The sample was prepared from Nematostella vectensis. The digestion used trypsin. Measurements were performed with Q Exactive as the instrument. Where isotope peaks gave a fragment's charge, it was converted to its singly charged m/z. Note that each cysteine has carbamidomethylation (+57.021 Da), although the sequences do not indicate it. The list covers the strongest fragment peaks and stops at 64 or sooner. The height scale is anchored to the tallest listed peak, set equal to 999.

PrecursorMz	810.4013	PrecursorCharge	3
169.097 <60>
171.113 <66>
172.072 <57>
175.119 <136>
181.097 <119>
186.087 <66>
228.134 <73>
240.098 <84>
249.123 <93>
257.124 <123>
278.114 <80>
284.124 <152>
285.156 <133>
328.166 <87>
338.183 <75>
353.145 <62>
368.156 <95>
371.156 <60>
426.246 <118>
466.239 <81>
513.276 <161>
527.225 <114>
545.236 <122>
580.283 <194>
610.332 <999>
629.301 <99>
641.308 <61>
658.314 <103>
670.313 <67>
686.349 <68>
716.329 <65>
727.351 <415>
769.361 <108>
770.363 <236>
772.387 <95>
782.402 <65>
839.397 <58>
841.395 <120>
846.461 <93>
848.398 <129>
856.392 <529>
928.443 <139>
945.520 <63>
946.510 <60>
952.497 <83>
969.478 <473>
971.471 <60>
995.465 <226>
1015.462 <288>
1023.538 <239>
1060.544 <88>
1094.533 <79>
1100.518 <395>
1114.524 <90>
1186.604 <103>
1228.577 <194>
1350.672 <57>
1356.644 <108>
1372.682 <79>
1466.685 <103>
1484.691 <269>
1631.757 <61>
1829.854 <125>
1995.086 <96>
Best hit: EFANTLLGVQQQMLEFNQYR [99%]
Elemental formula: C108H165N29O33S; Error: -1.0 ppm; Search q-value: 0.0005; Species: Nematostella vectensis
Peak assignments:
175.119 y1
249.123 a2
285.156 int(GVQ)
338.183 y2
466.239 y3
545.236 b5-H2O
580.283 y4
658.314 b6-H2O
670.313 y10-NH3(2+)
727.351 y5
772.387 b7-NH3
856.392 y6
969.478 y7
1100.518 y8
1228.577 y9
1356.644 y10
1466.685 y11-H2O
1484.691 y11